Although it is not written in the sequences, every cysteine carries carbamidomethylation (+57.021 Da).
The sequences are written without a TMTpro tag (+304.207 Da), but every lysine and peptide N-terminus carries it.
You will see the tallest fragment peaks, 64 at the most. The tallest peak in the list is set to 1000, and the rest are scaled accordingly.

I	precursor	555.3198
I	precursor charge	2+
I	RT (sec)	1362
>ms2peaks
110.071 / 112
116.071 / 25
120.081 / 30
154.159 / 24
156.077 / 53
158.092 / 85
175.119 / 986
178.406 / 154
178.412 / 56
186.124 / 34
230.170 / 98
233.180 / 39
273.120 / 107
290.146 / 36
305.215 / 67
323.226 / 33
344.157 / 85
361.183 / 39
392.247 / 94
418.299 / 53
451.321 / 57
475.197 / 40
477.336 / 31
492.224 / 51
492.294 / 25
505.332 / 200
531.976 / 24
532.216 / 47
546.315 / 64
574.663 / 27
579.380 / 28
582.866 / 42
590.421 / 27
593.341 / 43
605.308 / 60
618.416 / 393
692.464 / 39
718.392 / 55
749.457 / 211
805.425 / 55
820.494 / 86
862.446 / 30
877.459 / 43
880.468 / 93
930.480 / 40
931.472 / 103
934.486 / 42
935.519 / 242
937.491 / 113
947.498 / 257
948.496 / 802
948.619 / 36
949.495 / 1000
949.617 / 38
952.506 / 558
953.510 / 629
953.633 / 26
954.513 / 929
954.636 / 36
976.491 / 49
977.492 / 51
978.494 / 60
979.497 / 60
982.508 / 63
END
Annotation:
* 175.119 = y1
* 618.416 = b3
* 935.519 = b6
* 749.457 = b4
* 505.332 = b2
* 273.120 = y2-NH3
* 392.247 = b1
* 820.494 = b5
* 344.157 = y3-NH3
* 158.092 = y1-NH3
* 305.215 = whole tag
* 546.315 = parent-H2O++
* 605.308 = y5
* 718.392 = y6
* 492.224 = y4
* 475.197 = y4-NH3
* 361.183 = y3
* 290.146 = y2
* 477.336 = a2
* 590.421 = a3
ID: SLLMADR
Confidence in the match: 99%
Runners-up: n/a
Mass error: +1.4 ppm; Bond coverage: 6 of 6; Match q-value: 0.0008; Protein: Osteopetrosis-associated transmembrane protein 1 (OSTM1, Q86WC4); Protein positions: 145-151; Taxon: Homo sapiens; Precursor neutral mass: 1108.625 Da

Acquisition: Species: Homo sapiens. Sample conditions: strain: HCT116; material: cell lysate; extract: soluble fraction after 48-58 °C heat gradient; multiplexed treatments: water control, O-acetyl-ADP-ribose, ADP-ribose, nicotinamide, NAD, AMP (1 mM each). Enzyme used for proteolysis: trypsin. Fragment spectra were generated by HCD and measured on Orbitrap Fusion Lumos.